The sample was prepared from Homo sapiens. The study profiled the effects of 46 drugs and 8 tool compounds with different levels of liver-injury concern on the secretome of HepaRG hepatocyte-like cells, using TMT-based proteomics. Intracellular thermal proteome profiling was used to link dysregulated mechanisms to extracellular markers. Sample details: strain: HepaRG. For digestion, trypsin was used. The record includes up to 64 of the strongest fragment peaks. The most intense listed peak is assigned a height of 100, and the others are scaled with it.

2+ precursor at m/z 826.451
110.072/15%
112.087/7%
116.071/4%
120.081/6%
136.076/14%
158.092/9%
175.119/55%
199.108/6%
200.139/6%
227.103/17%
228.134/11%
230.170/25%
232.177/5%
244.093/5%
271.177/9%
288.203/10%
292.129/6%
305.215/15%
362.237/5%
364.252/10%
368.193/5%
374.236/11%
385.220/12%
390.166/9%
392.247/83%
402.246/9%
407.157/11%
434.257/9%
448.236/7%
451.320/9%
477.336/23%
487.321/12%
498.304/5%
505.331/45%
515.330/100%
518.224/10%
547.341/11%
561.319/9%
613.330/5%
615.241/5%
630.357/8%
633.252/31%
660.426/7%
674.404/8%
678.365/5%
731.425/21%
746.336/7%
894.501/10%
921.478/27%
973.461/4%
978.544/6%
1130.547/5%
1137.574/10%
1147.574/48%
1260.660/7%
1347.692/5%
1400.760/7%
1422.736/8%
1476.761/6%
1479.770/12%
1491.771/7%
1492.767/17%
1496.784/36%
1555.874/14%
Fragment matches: immonium R-NH3 112.09; immonium Y 136.08; y1-NH3 158.09; y1 175.12; internal PE-CO 199.11; internal IN-CO 200.14; internal PE 227.10; internal IN 228.13; internal QD 244.09; y2-NH3 271.18; y2 288.20; internal YQ 292.13; whole tag 305.22; a1 364.25; y3-NH3 385.22; internal PEY 390.17; b1 392.25; y3 402.25; internal YQD 407.16; a2 477.34; b2-H2O 487.32; y4-NH3 498.30; b2 505.33; y4 515.33; internal PEYQ 518.22; y5-NH3 613.33; y5 630.36; internal PEYQD 633.25; b4 731.43; internal PEYQDI 746.34; y7 921.48; y9-NH3 1130.55; b7 1137.57; y9 1147.57; y10 1260.66
Top hit: [+304.2071]-SIPEYQDINLR (confidence 99%)
Mods: a TMTpro tag on the N-terminus; Molecular formula: C67[13C]7H119N17[15N]2O23; Monoisotopic mass: 1650.8902 Da; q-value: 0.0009; Source protein: Biotin--protein ligase (HLCS, P50747); Location: 555-565; Organism: Homo sapiens; Residues whose order the peaks leave open: P3-E4, Y5-Q6